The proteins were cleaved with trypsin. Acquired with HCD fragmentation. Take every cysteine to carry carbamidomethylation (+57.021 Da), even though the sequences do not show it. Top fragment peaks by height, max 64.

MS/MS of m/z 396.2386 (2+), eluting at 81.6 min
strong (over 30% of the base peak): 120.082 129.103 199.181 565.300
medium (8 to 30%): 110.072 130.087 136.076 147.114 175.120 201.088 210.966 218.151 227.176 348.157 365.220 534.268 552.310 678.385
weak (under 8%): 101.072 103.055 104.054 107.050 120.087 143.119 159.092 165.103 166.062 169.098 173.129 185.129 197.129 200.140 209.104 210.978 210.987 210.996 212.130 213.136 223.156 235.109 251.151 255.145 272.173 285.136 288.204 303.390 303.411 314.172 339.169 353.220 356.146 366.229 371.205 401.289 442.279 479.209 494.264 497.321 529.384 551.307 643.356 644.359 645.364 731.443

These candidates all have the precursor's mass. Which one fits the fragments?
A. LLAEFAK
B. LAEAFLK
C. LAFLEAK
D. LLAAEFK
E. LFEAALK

A
The matched b and y ions number 8 for A, 5 for B, 5 for C, 6 for D and 3 for E.

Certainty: 99%
Peak identities: 120.082 -> Imm-F; 565.300 -> y5; 199.181 -> a2; 129.103 -> y1-H2O; 147.114 -> y1; 678.385 -> y6; 365.220 -> y3; 218.151 -> y2; 130.087 -> y1-NH3; 348.157 -> AEF internal; 201.088 -> AE internal; 227.176 -> b2; 645.364 -> b6; 494.264 -> y4; 314.172 -> LAE internal; 200.140 -> y2-H2O; 185.129 -> LA internal